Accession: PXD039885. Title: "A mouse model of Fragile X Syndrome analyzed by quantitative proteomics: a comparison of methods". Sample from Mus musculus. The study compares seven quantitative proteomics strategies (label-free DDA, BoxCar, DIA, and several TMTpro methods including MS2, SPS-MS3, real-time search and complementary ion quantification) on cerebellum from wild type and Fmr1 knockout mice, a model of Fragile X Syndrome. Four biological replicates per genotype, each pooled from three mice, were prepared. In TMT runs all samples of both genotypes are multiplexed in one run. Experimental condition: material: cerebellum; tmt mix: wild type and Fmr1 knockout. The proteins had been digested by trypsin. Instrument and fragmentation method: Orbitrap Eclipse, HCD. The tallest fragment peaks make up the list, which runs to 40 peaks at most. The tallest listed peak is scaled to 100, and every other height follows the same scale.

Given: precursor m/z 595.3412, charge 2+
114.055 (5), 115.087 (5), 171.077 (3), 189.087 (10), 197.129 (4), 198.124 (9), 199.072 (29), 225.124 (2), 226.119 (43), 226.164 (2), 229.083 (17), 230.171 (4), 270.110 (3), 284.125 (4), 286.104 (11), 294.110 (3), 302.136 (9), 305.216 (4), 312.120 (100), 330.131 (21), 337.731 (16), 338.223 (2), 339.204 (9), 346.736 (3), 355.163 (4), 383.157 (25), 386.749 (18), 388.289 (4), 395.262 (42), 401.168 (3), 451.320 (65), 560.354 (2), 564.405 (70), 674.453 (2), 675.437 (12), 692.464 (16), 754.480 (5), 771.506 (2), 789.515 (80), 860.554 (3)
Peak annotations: 451.32 -> y1+, 564.41 -> y2+, 692.46 -> y3+, 789.52 -> y4+, 395.26 -> y4++, 860.55 -> y5+, 114.06 -> b1+, 229.08 -> b2+, 330.13 -> b3+, 401.17 -> b4+, 674.45 -> y3-H2O+, 675.44 -> y3-NH3+, 771.51 -> y4-H2O+, 386.75 -> y4-NH3++, 312.12 -> b3-H2O+, 383.16 -> b4-H2O+, 302.14 -> a3+, 198.12 -> int. PQ-CO, 226.12 -> int. PQ, 339.20 -> int. PQL, 305.22 -> cleaved tag
Match: (ac)-ADTAPQLK(tmtpro)
Certainty: 99%
Modified residues: acetylation on the N-terminus and a TMTpro tag on K8
Matched intensity: 83%
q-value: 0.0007
Protein match: m7GpppX diphosphatase (Dcps, Q9DAR7)
Taxon: Mus musculus
Observed mass: 1188.668 Da